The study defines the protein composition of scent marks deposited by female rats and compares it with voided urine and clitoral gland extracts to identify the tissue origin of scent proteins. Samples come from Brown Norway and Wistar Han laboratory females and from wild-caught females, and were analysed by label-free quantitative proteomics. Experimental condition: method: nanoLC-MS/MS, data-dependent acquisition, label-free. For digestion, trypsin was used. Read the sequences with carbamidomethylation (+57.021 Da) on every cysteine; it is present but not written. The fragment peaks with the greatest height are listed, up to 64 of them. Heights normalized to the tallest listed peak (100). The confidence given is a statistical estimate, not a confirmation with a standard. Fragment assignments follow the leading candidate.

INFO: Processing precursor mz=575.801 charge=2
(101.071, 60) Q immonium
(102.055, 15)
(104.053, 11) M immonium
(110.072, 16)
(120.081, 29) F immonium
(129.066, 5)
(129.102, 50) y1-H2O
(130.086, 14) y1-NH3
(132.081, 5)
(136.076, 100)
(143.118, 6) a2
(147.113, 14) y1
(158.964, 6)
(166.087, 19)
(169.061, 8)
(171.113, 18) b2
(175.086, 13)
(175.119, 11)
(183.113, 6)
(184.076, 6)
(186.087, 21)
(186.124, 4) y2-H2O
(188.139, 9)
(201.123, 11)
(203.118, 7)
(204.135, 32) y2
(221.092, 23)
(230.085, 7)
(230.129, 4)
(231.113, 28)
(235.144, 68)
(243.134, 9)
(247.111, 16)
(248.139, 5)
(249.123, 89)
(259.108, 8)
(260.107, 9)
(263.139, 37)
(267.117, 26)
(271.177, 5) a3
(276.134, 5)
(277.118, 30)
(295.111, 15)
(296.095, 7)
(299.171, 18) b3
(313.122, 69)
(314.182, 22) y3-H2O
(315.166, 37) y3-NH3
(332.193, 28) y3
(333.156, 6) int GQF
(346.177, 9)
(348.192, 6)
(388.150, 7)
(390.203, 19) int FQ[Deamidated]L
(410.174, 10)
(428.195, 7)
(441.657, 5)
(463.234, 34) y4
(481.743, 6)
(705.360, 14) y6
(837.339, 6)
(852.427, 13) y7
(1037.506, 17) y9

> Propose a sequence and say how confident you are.
1. IGQFQ[Deamidated]LMQGK - 98%

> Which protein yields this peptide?
Isovaleryl-CoA dehydrogenase, mitochondrial (Ivd, P12007), residues 317 to 326.

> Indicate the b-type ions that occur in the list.
b2 and b3.

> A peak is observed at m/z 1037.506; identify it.
m/z 1037.506 is y9: the last 9 residues (GQFQLMQGK), charge 1+.

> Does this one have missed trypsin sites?
No missed sites.